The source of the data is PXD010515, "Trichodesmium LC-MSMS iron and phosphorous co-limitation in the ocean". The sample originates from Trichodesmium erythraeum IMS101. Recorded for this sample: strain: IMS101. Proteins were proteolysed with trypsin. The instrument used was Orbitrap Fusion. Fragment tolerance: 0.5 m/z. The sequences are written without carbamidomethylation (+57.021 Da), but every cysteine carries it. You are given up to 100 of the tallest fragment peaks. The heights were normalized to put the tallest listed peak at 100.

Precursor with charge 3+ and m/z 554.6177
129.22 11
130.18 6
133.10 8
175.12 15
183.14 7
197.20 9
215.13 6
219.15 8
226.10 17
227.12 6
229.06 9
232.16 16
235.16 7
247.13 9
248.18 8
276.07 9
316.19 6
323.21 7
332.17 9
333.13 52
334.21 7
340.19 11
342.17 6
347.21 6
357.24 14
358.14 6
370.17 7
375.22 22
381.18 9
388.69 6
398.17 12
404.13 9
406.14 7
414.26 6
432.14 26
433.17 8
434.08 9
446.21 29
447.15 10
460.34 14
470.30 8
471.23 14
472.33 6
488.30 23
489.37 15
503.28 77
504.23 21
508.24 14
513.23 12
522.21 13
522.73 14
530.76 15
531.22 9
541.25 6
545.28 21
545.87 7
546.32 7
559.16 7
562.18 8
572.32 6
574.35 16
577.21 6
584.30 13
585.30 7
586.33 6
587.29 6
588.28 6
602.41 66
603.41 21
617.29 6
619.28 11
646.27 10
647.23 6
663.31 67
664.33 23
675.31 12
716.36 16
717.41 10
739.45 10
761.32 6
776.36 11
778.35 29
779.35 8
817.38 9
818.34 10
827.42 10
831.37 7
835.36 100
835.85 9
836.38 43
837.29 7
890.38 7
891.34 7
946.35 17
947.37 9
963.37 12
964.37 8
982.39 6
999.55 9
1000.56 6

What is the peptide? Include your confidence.
KFVIGGPQGDCGLTGR, 99%

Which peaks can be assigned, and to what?
175.12 [y1+] | 215.13 [y2-NH3+] | 232.16 [y2+] | 276.07 [b2+] | 316.19 [y3-NH3+] | 332.17 [y6++] | 333.13 [y3+] | 347.21 [a3+] | 357.24 [b3-H2O+] | 375.22 [b3+] | 414.26 [b8++] | 446.21 [y4+] | 447.15 [y4+ M+1] | 460.34 [a4+] | 470.30 [b4-H2O+] | 488.30 [b4+] | 503.28 [y5+] | 504.23 [y5+ M+1] | 530.76 [y10++] | 545.28 [b5+] | 559.16 [y11++] | 574.35 [a6+] | 584.30 [b6-H2O+] | 602.41 [b6+] | 603.41 [b6+ M+1] | 646.27 [y6-NH3+] | 663.31 [y6+] | 664.33 [y6+ M+1] | 761.32 [y7-NH3+] | 778.35 [y7+] | 779.35 [y7+ M+1] | 818.34 [y8-NH3+] | 827.42 [b8+] | 835.36 [y8+] | 946.35 [y9-NH3+] | 947.37 [y9-NH3+ M+1] | 963.37 [y9+] | 964.37 [y9+ M+1] | 999.55 [b10+] | 1000.56 [b10+ M+1]